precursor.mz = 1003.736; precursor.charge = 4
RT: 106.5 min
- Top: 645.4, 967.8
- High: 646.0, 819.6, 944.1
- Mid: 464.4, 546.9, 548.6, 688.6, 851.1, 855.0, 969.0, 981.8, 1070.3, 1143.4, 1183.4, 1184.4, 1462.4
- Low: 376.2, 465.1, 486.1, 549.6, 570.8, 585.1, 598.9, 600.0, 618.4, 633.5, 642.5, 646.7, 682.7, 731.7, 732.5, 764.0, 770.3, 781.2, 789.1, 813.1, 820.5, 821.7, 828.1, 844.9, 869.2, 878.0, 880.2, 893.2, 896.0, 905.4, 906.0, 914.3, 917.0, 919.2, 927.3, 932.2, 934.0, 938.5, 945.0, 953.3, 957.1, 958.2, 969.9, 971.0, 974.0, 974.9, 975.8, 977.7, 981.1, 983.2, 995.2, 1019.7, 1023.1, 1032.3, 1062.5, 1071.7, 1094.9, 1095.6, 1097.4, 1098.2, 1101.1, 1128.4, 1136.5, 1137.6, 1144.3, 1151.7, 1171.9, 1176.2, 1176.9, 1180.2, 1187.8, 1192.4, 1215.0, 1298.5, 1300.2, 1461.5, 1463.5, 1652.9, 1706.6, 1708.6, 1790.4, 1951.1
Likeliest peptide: [+42.0106]-AEQDVENELLDYDEDEEPQAPQESTPAPPK[+229.1629]K[+229.1629]
Conf.: 99%
Mods: acetylation on the N-terminus, a TMT 6/10/11-plex tag on K30 and a TMT 6/10/11-plex tag on K31
Calculated mass: 4010.9162 Da
Intensity explained: 45%
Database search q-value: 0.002
Protein match: ATP-dependent RNA helicase DDX39A (Ddx39a, Q8VDW0)
Position in protein: 2-32
Residues the ladder does not order: A1-Q3, E6-N7, D13-E16, P18-Q19, P21-T25, P26-A27, P28-K30
Labelled peaks: 376.2 -> y1+, 464.4 -> y4++, 1095.6 -> y6+, 548.6 -> y6++, 819.6 -> y11++, 855.0 -> y12++, 967.8 -> y14++, 688.6 -> y15+++, 851.1 -> y19+++, 944.1 -> y21+++, 981.8 -> y22+++, 1176.2 -> y27+++, 1215.0 -> y28+++, 486.1 -> b4+, 585.1 -> b5+, 828.1 -> b7+, 957.1 -> b8+, 1070.3 -> b9+, 1183.4 -> b10+, 1298.5 -> b11+, 1461.5 -> b12+, 1143.4 -> y26+++ or b19-H2O++, 958.2 -> b8+ M+1

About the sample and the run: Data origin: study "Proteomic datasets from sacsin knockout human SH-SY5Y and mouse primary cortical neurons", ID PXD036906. Species of origin: Mus musculus. The study asks how loss of sacsin, the protein mutated in the inherited cerebellar ataxia ARSACS, causes cellular deficits. Sacsin knockout and wild type human SH-SY5Y cells and mouse primary cortical neurons were profiled by proteome, phosphoproteome, kinome and surfaceome analyses. The single run here is a TMT-multiplexed primary neuron proteome search result that combines both genotypes. Cleaved with trypsin. For these spectra the fragmentation method was CID. Fragment m/z values are accurate only to about 0.5.